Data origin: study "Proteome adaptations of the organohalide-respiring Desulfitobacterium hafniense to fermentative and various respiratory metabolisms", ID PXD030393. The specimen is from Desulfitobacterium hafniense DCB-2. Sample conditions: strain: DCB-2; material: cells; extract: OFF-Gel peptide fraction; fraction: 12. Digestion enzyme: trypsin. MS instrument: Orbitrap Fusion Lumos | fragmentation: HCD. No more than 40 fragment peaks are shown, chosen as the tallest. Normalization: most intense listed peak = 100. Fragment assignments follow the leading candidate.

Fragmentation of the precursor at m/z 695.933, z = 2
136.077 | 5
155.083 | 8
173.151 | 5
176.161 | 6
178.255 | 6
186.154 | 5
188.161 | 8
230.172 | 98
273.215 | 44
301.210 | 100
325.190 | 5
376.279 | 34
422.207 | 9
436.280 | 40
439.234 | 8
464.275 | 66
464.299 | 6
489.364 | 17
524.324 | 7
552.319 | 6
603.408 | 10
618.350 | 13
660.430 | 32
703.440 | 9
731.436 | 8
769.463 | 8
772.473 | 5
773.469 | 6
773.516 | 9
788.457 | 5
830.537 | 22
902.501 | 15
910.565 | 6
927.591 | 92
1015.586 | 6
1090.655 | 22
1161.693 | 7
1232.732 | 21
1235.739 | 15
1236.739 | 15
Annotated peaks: 376.279 y1 +K[TMT6plex] | 489.364 y2 +L | 603.408 y3 +N | 660.430 y4 +G | 773.516 y5 +L | 830.537 y6 +G | 927.591 y7 +P | 464.299 y7++ | 1090.655 y8 +Y | 301.210 b1 +[TMT6plex]-A | 464.275 b2 +Y | 618.350 b4 +PG | 731.436 b5 +L | 788.457 b6 +G | 902.501 b7 +N | 1015.586 b8 +L | 910.565 y7-NH3 | 273.215 a1 | 436.280 a2 | 703.440 a5 | 155.083 internal PG | 325.190 internal PGLG | 439.234 internal PGLGN | 552.319 internal PGLGNL | 136.077 imm(Y) | 230.172 cleaved tag
Putative IDs:
  [TMT6plex]-AYPGLGNLK[TMT6plex] 0.99
Mods: a TMT 6/10/11-plex tag on the N-terminus and a TMT 6/10/11-plex tag on K9 | Elemental formula: C59[13C]8H109N13[15N]2O16 | Calculated mass: 1389.8386 Da | Bond coverage: 8 of 8 | Protein's organism: Desulfitobacterium hafniense | Precursor neutral mass: 1389.851 Da